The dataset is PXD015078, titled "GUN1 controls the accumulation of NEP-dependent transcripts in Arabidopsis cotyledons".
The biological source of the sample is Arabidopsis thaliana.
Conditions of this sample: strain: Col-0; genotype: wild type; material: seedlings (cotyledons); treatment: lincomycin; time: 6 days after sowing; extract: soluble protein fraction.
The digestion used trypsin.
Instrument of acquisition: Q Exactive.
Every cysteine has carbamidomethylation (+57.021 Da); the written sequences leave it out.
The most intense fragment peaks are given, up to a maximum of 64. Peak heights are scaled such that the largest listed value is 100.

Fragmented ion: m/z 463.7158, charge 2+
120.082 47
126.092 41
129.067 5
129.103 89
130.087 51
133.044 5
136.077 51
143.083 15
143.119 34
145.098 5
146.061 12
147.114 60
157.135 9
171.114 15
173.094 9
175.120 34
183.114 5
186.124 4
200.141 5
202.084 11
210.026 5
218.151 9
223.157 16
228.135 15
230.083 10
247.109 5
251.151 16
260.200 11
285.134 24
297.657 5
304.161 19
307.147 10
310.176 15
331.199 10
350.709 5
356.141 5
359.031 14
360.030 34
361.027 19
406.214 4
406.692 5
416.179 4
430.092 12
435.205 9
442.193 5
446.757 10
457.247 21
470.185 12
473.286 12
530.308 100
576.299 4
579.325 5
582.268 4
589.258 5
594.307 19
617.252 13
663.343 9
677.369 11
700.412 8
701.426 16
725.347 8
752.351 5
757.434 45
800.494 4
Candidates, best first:
1. GGSMHFYK 0.99
Modified residues: none; Formula: C42H59N11O11S; Calculated monoisotopic mass: 925.4116 Da; Error: +5.8 ppm; Bonds covered: 7 of 7; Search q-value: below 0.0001; Residues the ladder does not order: none
Fragment matches:
- y1-H2O, 129.103
- y1, 147.114
- immonium Y, 136.077
- y1-NH3, 130.087
- immonium F, 120.082
- y3, 457.247
- y4, 594.307
- y2, 310.176
- b6, 617.252
- b5, 470.185
- b3, 202.084
- y7++, 435.205
- y5, 725.347
- y4++, 297.657
- a6, 589.258
- internal SMH, 356.141
- y6++, 406.692
- internal MHF, 416.179
- y4-H2O, 576.299